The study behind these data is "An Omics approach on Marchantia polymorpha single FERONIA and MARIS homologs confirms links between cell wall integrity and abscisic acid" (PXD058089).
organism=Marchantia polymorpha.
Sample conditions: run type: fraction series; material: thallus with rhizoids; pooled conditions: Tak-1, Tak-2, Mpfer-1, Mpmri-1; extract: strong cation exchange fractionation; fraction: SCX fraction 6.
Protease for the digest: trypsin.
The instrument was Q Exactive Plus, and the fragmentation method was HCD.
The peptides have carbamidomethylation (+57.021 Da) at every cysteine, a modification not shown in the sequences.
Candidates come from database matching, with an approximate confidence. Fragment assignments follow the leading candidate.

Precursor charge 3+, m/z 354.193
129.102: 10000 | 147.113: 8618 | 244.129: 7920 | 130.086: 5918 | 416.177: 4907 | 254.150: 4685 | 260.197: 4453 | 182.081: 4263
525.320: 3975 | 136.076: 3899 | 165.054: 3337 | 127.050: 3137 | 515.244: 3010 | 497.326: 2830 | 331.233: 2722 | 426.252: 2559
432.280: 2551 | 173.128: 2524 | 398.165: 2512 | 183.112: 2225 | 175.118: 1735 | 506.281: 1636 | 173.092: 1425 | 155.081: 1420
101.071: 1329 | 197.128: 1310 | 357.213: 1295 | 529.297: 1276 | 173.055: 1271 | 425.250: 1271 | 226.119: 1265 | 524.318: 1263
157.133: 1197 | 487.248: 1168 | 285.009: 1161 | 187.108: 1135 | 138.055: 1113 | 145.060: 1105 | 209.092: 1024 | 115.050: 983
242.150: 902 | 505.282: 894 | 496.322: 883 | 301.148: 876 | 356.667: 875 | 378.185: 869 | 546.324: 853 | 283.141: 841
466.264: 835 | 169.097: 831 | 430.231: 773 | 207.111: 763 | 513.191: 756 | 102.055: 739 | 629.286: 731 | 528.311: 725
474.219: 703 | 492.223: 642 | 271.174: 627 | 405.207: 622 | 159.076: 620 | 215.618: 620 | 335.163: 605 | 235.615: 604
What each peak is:
147.113  y1
260.197  y2
331.233  y3
432.280  y4
546.324  y5
173.055  b2
301.148  b3
416.177  b4
515.244  b5
629.286  b6
129.102  y1-18
130.086  y1-17
528.311  y5-18
529.297  y5-17
283.141  b3-18
398.165  b4-18
356.667  b7-18^2
145.060  a2
487.248  a5
Plausible peptides:
* GDKDVNTAIK [99%]
Modified residues: none | Explained intensity: 42% | Observed mass: 1059.557 Da | Residues whose order the peaks leave open: G1-D2